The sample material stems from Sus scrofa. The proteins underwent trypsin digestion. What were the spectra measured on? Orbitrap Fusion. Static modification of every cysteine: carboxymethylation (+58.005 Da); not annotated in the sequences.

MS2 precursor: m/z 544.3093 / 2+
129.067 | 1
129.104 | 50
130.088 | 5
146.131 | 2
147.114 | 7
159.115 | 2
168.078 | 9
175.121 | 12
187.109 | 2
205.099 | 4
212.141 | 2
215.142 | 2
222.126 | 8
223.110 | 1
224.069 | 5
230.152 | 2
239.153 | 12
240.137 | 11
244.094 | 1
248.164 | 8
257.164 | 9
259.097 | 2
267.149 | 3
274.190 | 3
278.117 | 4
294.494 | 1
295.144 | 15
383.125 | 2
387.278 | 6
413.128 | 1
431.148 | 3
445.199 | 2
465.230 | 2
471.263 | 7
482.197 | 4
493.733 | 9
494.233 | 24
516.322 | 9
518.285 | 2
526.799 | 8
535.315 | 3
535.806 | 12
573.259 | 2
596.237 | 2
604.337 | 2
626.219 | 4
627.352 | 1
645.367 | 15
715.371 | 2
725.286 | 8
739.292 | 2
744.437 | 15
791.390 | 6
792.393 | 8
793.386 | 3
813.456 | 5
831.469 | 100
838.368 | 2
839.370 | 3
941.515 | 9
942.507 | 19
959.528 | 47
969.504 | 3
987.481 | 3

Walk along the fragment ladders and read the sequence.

The uncharged mass of the precursor at m/z 544.3093 (2+) is 1086.604 Da.

y series, read from the C-terminus, beginning at water plus a proton (19.018):
y1 175.121: +156.103 = R
y2 274.190: +99.069 = V
y3 387.278: +113.088 = L/I
y4 516.322: +129.044 = E
y5 645.367: +129.045 = E
y6 744.437: +99.070 = V
y7 831.469: +87.032 = S
y8 959.528: +128.059 = Q
The gap from the last y ion to the whole peptide (MH+) is 128.08, which corresponds to K

Assigned peptide KQSVEEIVR, theoretical mass 1086.603 Da. The ladders do not distinguish L from I.

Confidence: confident, 99%
Peak annotations:
mz,ion
159.115,internal-SV-CO
175.121,y1
187.109,internal-SV
239.153,b2-H2O
240.137,b2-NH3
257.164,b2
259.097,internal-EE
274.190,y2
387.278,y3
445.199,internal-SVEE
471.263,y8-H2O++
516.322,y4
535.315,precursor-H2O++
535.806,precursor-NH3++
627.352,y5-H2O
645.367,y5
744.437,y6
813.456,y7-H2O
831.469,y7
941.515,y8-H2O
942.507,y8-NH3
959.528,y8